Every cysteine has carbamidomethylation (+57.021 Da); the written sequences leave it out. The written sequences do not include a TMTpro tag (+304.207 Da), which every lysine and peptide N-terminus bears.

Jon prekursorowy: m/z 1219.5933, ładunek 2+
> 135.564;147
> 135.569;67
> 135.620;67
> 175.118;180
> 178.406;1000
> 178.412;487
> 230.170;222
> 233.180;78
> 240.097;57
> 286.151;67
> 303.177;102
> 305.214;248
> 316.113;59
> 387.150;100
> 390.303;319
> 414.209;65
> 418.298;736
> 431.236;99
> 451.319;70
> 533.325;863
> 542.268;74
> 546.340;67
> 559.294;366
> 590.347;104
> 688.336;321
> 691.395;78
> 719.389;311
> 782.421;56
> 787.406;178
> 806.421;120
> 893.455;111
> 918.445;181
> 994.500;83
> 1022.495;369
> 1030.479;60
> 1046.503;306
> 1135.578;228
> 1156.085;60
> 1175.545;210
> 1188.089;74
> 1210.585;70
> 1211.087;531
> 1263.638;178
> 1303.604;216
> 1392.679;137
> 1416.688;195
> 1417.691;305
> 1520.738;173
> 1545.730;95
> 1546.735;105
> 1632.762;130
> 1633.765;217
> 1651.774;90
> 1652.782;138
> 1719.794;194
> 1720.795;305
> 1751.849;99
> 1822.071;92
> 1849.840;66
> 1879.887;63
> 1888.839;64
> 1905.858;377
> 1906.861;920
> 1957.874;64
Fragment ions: 175.118: y1 +R, 303.177: y2 +Q, 431.236: y3 +Q, 559.294: y4 +Q, 688.336: y5 +E, 787.406: y6 +V, 918.445: y7 +M, 1046.503: y8 +Q, 1175.545: y9 +E, 1303.604: y10 +Q, 1416.688: y11 +L, 1545.730: y12 +E, 1632.762: y13 +S, 1719.794: y14 +S, 1905.858: y16 +GE, 418.298: b1 +L, 533.325: b2 +D, 590.347: b3 +G, 719.389: b4 +E, 806.421: b5 +S, 893.455: b6 +S, 1022.495: b7 +E, 1135.578: b8 +L, 1263.638: b9 +Q, 1392.679: b10 +E, 1520.738: b11 +Q, 1651.774: b12 +M, 1879.887: b14 +VE, 286.151: y2-17, 414.209: y3-17, 542.268: y4-17, 1888.839: y16-17, 1633.765: b12-18, 390.303: a1, 691.395: a4, 994.500: a7, 1210.585: precursor-18^2+, 1211.087: precursor-17^2+, 305.214: cleaved tag, 1417.691: y11 M+1, 1546.735: y12 M+1, 1652.782: b12 M+1, 1720.795: y14 M+1
Interpretation: LDGESSELQEQMVEQQQR
Confidence in the match: 99%
Chemical formula: C93[13C]7H165N27[15N]2O39S; Monoisotopic mass: 2437.1716 Da; Bonds covered: 17 of 17; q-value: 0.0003; Protein: Myosin-14 (MYH14, Q7Z406); Residues: 1077-1094; Taxon: Homo sapiens

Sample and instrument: The sample was taken from Homo sapiens. Conditions of this sample: strain: HCT116; material: cell lysate; extract: soluble fraction after 48-58 °C heat gradient; multiplexed treatments: water control, O-acetyl-ADP-ribose, ADP-ribose, nicotinamide, NAD, AMP (1 mM each). Digested with trypsin. MS/MS on Orbitrap Fusion Lumos, fragmentation by HCD.